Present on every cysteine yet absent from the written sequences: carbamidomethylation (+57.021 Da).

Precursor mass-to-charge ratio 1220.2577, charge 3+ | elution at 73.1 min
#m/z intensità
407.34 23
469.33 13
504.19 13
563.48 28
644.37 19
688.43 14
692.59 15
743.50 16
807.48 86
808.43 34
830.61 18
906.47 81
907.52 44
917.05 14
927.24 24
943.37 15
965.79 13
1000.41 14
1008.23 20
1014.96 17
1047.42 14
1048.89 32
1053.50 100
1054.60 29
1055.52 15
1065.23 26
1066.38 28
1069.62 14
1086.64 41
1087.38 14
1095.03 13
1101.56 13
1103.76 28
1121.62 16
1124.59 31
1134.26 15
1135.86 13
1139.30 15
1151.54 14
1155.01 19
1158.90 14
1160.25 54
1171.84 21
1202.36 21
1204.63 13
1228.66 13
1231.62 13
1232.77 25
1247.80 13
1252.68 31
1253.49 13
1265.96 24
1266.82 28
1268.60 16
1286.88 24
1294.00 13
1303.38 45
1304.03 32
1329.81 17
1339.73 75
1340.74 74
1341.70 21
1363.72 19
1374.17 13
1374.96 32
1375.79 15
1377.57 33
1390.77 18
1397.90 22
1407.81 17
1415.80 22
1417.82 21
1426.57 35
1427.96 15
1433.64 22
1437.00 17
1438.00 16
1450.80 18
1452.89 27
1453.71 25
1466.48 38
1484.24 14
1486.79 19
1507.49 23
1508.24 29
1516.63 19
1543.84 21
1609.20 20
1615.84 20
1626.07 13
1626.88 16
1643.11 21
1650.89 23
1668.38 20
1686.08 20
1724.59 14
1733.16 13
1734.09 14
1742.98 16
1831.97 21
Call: VIASAMAN[+0.9840]AEQTEGLRGDDLYISQAFVDEGVTMR
Reliability: weak, 40%
Alternatives: VIASAMANAEQ[+0.9840]TEGLRGDDLYISQAFVDEGVTMR (very weak, 35%); VIASAMANAEQTEGLR[+0.9840]GDDLYISQAFVDEGVTMR (very weak, 10%); anything else (very weak, 15%)
The peaks do not settle the modification site.
From protein: Large ribosomal subunit protein uL22 (rplV, U1G9Q9)
Protein's organism: Cutibacterium granulosum
Observed mass: 3657.751 Da
Annotation, assuming the first:
y_3	407.34
y_5	563.48
b_7	644.37
y_6	692.59
y_7	807.48
y_7 isotope	808.43
b_9	830.61
y_8	906.47
y_8 isotope	907.52
y_9	1053.50
y_9 isotope	1054.60
b_11-H2O	1069.62
y_19++	1086.64
y_10	1124.59
y_21++	1171.84
y_11	1252.68
y_11 isotope	1253.49
y_23++	1286.88
b_25++	1304.03
y_12	1339.73
y_12 isotope	1340.74
b_14	1374.96
b_14 isotope	1375.79
b_26++	1377.57
b_27++	1426.57
y_26++	1450.80
y_13	1452.89
y_13 isotope	1453.71
b_28++	1484.24
y_27++	1508.24
y_28++	1543.84
y_29++	1609.20
y_14	1615.84
b_31++ or b_16-NH3	1626.88
b_33++	1742.98

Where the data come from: Sample organism: Cutibacterium granulosum DSM 20700. Protease used: trypsin. The instrument was Orbitrap Fusion Lumos, and the fragmentation method was CID. Expect fragment mass errors of up to 0.5 m/z.